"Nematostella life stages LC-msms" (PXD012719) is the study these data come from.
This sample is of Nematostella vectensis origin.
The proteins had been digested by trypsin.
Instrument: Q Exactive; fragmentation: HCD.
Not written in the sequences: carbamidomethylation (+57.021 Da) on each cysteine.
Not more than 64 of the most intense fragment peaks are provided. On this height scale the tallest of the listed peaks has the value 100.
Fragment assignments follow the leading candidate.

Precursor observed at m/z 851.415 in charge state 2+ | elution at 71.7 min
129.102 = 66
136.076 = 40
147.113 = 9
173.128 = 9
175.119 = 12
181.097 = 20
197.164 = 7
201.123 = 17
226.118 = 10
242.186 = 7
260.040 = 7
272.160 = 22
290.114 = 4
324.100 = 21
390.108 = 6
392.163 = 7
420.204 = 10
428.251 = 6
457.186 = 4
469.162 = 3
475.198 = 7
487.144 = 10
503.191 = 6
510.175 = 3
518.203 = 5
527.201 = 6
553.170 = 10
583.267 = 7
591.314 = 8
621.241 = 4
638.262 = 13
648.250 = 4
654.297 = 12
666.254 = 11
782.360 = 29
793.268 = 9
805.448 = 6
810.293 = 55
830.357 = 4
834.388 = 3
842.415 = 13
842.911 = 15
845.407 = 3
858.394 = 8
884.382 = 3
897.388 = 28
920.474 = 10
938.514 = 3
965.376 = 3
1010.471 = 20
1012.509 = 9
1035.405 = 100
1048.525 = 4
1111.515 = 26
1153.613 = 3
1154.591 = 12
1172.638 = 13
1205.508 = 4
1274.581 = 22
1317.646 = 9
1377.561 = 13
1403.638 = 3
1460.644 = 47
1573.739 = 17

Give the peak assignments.
175.119 is y1 +R | 420.204 is y4 +GGM | 583.267 is y5 +Y | 654.297 is y6 +A | 782.360 is y7 +Q | 897.388 is y8 +D | 1010.471 is y9 +I | 1111.515 is y10 +T | 1274.581 is y11 +Y | 1403.638 is y12 +E | 1460.644 is y13 +G | 1573.739 is y14 +L | 242.186 is b2 +KL | 428.251 is b4 +GE | 591.314 is b5 +Y | 805.448 is b7 +TI | 920.474 is b8 +D | 1048.525 is b9 +Q | 842.415 is precursor-H2O^2+ | 842.911 is precursor-NH3^2+ | 136.076 is imm(Y)

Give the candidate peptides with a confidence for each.
KLGEYTIDQAYGGMR
Match probability: 99%

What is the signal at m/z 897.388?
m/z 897.388 is labelled y8, which refers to the last 8 residues (DQAYGGMR), charge 1+.